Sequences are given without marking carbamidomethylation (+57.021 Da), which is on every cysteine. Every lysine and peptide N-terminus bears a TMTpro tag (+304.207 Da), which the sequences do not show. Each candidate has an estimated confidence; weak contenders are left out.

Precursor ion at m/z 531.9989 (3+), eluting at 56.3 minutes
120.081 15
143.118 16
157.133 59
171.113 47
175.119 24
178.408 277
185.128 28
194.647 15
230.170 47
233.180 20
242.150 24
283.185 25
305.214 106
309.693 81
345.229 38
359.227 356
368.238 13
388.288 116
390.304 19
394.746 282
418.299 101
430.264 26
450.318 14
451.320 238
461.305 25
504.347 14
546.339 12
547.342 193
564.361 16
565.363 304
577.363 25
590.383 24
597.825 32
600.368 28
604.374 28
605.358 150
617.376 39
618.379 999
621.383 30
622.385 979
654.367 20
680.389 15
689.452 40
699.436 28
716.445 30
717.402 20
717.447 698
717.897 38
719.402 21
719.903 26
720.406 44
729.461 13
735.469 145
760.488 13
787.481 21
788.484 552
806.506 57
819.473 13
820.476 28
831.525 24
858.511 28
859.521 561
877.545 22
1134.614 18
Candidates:
#1 LEAVAALGNK (prob. 0.99)
Formula: C59[13C]14H126N14[15N]4O20
Calculated monoisotopic mass: 1592.9747 Da
Explained intensity: 75%
Source protein: Interleukin enhancer-binding factor 2 (ILF2, Q12905)
Precursor neutral mass: 1592.975 Da
Residues whose order the peaks leave open: none
Peak annotations:
- b(3)+, 618.379
- y(3)+, 622.385
- b(4)+, 717.447
- b(6)+, 859.521
- b(5)+, 788.484
- y(2)+, 565.363
- y(1)+, 451.320
- b(2)+, 547.342
- y(3)-NH3+, 605.358
- y(4)+, 735.469
- tag ion, 305.214
- b(1)+, 418.299
- internal-AL-CO, 157.133
- y(5)+, 806.506
- internal-AV, 171.113
- a(4)+, 689.452
- b(4)-H2O+, 699.436
- b(3)-H2O+, 600.368
- internal-AL, 185.128
- y(3)-H2O+, 604.374
- y(2)++, 283.185
- a(3)+, 590.383
- a(6)+, 831.525
- internal-AVA, 242.150
- y(6)+, 877.545
- a(1)+, 390.304
- internal-AV-CO, 143.118
- a(5)+, 760.488
- y(4)++, 368.238

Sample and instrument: Sample: Homo sapiens. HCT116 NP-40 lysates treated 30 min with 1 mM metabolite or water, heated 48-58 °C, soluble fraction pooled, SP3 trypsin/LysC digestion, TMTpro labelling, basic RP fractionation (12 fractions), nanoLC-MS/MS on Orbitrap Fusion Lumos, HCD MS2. Conditions of this sample: strain: HCT116; material: cell lysate; extract: soluble fraction after 48-58 °C heat gradient; multiplexed treatments: water control, O-acetyl-ADP-ribose, ADP-ribose, nicotinamide, NAD, AMP (1 mM each). Enzymatic digestion was performed using trypsin. Instrument and fragmentation method: Orbitrap Fusion Lumos, HCD.